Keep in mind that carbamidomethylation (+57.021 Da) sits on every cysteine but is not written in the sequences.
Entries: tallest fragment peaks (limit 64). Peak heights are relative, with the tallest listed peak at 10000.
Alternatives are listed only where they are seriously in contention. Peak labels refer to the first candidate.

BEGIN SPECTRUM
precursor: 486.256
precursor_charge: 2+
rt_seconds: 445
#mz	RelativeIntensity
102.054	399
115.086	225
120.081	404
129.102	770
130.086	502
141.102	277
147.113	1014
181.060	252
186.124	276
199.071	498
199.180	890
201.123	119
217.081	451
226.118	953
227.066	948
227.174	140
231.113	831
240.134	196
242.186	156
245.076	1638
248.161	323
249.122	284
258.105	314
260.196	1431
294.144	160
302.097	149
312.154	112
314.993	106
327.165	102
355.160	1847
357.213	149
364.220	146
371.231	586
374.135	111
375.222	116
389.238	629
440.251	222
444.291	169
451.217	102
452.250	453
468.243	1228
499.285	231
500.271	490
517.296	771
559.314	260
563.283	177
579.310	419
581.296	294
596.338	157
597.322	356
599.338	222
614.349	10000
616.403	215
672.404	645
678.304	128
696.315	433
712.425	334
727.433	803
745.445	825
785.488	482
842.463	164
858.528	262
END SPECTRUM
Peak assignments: 147.113 y1 +K | 260.196 y2 +L | 389.238 y3 +E | 517.296 y4 +Q | 614.349 y5 +P | 727.433 y6 +L | 364.220 y6++ | 842.463 y7 +D | 245.076 b2 +ED | 129.102 y1-H2O | 130.086 y1-NH3 | 242.186 y2-H2O | 371.231 y3-H2O | 499.285 y4-H2O | 500.271 y4-NH3 | 596.338 y5-H2O | 597.322 y5-NH3 | 227.066 b2-H2O | 102.054 a1 | 217.081 a2 | 226.118 int. PQ | 258.105 int. QE | 355.160 int. PQE | 468.243 int. LPQE
Peptide matches: {"EDLPQELK": "99%"}
Modifications: none
Formula: C42H70N10O16
Theoretical neutral mass: 970.4971 Da
Matched intensity: 70%
Backbone bonds with an ion: 7 of 7
Neutral mass: 970.497 Da

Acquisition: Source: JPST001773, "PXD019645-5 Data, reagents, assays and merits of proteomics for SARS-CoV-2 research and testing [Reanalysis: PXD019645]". The protein sample was treated with trypsin for digestion. The mass spectrometer was Orbitrap Fusion Lumos.